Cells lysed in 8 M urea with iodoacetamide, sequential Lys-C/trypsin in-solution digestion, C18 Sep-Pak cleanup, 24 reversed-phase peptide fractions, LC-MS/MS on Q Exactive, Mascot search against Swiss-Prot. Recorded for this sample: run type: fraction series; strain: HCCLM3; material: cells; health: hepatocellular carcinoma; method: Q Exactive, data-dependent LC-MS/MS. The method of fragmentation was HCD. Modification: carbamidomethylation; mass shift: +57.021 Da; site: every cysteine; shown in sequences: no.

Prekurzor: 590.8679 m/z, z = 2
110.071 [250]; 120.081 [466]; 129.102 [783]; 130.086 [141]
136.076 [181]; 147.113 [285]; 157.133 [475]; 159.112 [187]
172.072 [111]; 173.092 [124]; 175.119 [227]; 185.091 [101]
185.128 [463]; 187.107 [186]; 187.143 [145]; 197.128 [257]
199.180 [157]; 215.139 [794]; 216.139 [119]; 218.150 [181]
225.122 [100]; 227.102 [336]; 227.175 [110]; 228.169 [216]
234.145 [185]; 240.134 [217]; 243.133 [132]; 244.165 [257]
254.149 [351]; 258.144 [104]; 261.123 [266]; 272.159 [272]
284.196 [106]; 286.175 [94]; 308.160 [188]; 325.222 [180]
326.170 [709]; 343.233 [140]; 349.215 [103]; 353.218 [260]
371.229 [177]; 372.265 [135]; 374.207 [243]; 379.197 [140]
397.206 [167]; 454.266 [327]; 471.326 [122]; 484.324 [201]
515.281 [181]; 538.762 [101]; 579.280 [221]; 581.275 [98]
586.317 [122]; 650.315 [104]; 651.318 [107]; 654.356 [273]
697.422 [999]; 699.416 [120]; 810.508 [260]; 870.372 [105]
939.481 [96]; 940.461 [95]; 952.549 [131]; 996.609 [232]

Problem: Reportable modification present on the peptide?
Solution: No, none.

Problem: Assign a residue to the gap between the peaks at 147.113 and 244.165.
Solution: The gap equals 97.052 and corresponds to proline (P), which has a residue mass of 97.053.

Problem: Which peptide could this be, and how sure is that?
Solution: LASVLPEVKPK (confidence 99%)

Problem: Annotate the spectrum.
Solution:
y1-H2O+ 129.102
y1-NH3+ 130.086
y1+ 147.113
a2+ 157.133
b2+ 185.128
int. ASV-H2O 240.134
y2+ 244.165
b3-H2O+ 254.149
int. ASV 258.144
b3+ 272.159
int. PEV-H2O 308.160
int. VKP 325.222
int. PEV 326.170
a4+ 343.233
y6++ 349.215
b4-H2O+ 353.218
b4+ 371.229
y3+ 372.265
int. PEVK 454.266
y4+ 471.326
y6+ 697.422
y7+ 810.508
y9+ 996.609